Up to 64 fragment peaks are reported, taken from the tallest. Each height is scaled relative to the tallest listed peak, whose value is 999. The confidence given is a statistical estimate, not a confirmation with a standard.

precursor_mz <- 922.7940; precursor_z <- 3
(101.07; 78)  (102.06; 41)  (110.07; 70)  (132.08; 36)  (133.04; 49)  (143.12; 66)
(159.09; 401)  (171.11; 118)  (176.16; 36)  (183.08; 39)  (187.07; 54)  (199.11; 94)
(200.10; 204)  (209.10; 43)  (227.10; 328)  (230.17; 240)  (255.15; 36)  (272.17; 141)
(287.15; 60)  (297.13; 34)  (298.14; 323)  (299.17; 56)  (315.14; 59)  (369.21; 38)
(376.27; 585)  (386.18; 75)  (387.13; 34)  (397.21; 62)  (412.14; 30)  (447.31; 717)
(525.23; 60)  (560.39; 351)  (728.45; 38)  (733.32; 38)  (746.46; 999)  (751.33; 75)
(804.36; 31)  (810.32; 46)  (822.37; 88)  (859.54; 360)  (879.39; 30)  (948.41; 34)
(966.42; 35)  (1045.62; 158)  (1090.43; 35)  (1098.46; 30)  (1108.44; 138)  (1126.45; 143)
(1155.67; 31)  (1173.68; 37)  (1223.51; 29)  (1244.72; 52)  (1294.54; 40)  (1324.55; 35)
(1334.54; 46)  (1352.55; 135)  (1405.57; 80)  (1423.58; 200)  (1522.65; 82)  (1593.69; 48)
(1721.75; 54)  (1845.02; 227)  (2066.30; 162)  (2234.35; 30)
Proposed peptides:
#1 EGENLAHAGSC(+57.02)PEAVAQWIGELAK(+229.16): 99%
Modified residues: carbamidomethylation on C11 and a TMT 6/10/11-plex tag on K24
Theoretical neutral mass: 2765.3646 Da
Precursor error: -1.6 ppm
Share of listed intensity explained: 89%
Backbone bonds with an ion: 17 of 23
Protein: SCP domain-containing protein (NEMVEDRAFT_v1g243143, A7S659)
Organism: Nematostella vectensis
Stretches of unproven order: E1-G2, E3-H7, G20-E21
Assigned peaks: 101.07 immonium Q, 102.06 a1, 110.07 immonium H, 133.04 immonium C(cam), 143.12 AV-CO internal, 159.09 immonium W, 171.11 AV internal, 187.07 b2, 199.11 PE-CO internal, 200.10 AQ internal, 209.10 AH internal, 227.10 PE internal, 230.17 whole tag, 287.15 QW-CO internal, 298.14 PEA internal, 299.17 NLA internal, 315.14 QW internal, 376.27 y1, 386.18 AQW internal, 387.13 C(+57.02)PE internal, 397.21 PEAV internal, 412.14 b4-H2O, 447.31 y2, 525.23 b5-H2O, 560.39 y3, 728.45 y5-H2O, 733.32 b7-H2O, 746.46 y5, 751.33 b7, 804.36 b8-H2O, 822.37 b8, 859.54 y6, 879.39 b9, 948.41 b10-H2O, 966.42 b10, 1045.62 y7, 1098.46 a11, 1108.44 b11-H2O, 1126.45 b11, 1155.67 y8-H2O, 1173.68 y8, 1223.51 b12, 1244.72 y9, 1324.55 a13, 1334.54 b13-H2O, 1352.55 b13, 1405.57 b14-H2O, 1423.58 b14, 1522.65 b15, 1593.69 b16, 1721.75 b17

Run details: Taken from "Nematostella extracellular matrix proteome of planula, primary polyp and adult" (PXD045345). The sample was obtained from Nematostella vectensis. The sample: material: decellularized mesoglea (extracellular matrix). Digestion: trypsin. Instrument for these spectra: Q Exactive.